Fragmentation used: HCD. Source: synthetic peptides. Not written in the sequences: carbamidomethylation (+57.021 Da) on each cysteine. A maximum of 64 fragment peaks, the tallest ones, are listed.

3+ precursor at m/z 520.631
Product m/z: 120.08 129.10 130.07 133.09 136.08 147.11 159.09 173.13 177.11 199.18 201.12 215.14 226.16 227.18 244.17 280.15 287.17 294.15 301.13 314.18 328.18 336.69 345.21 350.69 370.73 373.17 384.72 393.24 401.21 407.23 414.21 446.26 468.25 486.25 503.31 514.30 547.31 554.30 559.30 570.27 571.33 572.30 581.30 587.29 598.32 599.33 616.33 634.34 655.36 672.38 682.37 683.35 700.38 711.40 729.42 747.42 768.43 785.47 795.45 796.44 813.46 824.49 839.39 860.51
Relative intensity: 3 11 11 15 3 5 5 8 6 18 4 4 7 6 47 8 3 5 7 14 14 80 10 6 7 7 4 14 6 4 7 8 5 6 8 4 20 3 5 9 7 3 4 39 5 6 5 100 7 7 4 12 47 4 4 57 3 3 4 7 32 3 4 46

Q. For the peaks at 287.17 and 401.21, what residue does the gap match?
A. The residue matching the gap of 114.04 is asparagine (N), residue mass 114.04.

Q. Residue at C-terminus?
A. That is lysine (K).

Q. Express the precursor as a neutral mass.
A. Take the m/z, subtract 1.00728, multiply what remains by 3, and you get 1558.871 Da.

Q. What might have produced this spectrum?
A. TGKNWILISTTTPK
Confidence in the match: very strong, 99%
Alternatives: none in contention

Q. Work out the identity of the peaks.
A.
y1-H2O: 129.10
y1: 147.11
imm W: 159.09
int(IS-CO): 173.13
int(IL-CO): 199.18
int(IS): 201.12
y2-H2O: 226.16
int(IL): 227.18
y2: 244.17
b3: 287.17
b5 2+: 294.15
int(NW): 301.13
y3: 345.21
b6 2+: 350.69
b4: 401.21
b7 2+: 407.23
int(NWI): 414.21
y4: 446.26
y5: 547.31
a5: 559.30
b5-NH3: 570.27
y10-H2O 2+: 571.33
b5: 587.29
b11-H2O 2+: 599.33
y6-H2O: 616.33
y6: 634.34
a6: 672.38
b6-H2O: 682.37
b6-NH3: 683.35
b6: 700.38
y7-H2O: 729.42
y7: 747.42
a7: 785.47
b7-H2O: 795.45
b7-NH3: 796.44
b7: 813.46
y8: 860.51